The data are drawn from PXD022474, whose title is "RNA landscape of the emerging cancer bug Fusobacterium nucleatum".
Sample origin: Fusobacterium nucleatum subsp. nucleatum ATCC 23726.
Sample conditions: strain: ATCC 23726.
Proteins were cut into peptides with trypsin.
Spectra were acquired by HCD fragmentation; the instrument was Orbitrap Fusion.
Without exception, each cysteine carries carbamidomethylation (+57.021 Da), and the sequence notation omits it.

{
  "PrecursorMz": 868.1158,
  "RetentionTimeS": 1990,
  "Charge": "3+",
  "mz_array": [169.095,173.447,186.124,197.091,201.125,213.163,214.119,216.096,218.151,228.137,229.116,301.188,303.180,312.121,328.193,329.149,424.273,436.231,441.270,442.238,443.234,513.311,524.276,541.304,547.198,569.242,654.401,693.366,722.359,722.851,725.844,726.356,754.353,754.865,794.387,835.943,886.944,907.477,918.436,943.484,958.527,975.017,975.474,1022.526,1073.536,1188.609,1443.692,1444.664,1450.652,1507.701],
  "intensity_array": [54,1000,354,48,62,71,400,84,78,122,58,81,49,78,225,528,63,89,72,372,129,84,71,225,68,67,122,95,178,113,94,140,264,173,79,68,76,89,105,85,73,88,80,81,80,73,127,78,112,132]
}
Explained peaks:
  186.124 a2+
  197.091 b2-NH3+
  201.125 y2-NH3+
  213.163 int. LV
  214.119 b2+
  218.151 y2+
  228.137 int. GGL
  301.188 y3-CH4SO+
  312.121 b3-NH3+
  329.149 b3+
  436.231 y4+
  441.270 int. DLVI
  442.238 b4+
  524.276 b5-NH3+
  541.304 b5+
  693.366 y6+
  722.359 y14-CH4SO++
  725.844 y13++
  754.353 y14++
  907.477 y8+
  918.436 y18++
  958.527 y9-CH4SO+
  1022.526 y9+
  1450.652 y13+
  1507.701 y14+
Candidate: NVDLVILTGGLGPTDDDITKEAM(+15.99)AK
Estimated probability: 99%
Modified residues: oxidation on M23
Explained intensity: 54%
Backbone bonds with an ion: 12 of 24
From protein: CinA-like protein (FN1929, Q8RHR9)
Location: 59-83
Taxon: Fusobacterium nucleatum